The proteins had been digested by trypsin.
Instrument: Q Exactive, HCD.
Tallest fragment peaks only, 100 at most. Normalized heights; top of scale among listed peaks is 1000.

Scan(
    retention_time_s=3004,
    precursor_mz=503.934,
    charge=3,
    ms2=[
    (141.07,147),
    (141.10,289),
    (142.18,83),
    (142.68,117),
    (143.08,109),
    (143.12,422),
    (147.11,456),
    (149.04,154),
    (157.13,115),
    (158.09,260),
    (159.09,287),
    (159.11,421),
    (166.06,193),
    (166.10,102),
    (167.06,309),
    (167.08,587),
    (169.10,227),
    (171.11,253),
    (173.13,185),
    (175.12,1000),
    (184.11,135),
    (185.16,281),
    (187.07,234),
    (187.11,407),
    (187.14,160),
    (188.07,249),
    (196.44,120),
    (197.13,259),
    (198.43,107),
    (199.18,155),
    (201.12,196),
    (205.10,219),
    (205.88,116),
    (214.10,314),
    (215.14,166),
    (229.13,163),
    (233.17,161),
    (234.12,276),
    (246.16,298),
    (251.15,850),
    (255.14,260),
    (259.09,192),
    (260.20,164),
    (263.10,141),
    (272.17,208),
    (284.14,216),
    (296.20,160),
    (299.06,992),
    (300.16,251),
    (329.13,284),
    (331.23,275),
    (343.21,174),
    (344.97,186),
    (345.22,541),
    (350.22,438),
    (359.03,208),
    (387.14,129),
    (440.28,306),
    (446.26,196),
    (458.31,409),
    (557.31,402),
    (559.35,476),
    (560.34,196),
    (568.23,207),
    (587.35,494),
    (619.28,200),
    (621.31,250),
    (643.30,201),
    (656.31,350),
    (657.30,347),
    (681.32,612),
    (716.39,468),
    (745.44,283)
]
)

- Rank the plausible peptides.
  IHVTDDIEEIVAR [99%]

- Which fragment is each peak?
  y1 at 175.12 | b2 at 251.15 | b6 at 681.32 | y3 at 345.22 | y5 at 587.35 | y6 at 716.39 | b3 at 350.22 | y4 at 458.31 | y2 at 246.16 | y1-NH3 at 158.09 | y2-NH3 at 229.13

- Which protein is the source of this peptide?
  Pre-mRNA-splicing factor CWC2 (MMYC01_203649, A0A175W633), residues 184 to 196.

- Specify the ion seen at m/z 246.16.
  m/z 246.16 represents y2, namely the last 2 residues (AR), charge 1+.

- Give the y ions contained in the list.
  y1, y2, y3, y4, y5 and y6.

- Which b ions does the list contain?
  b2, b3 and b6.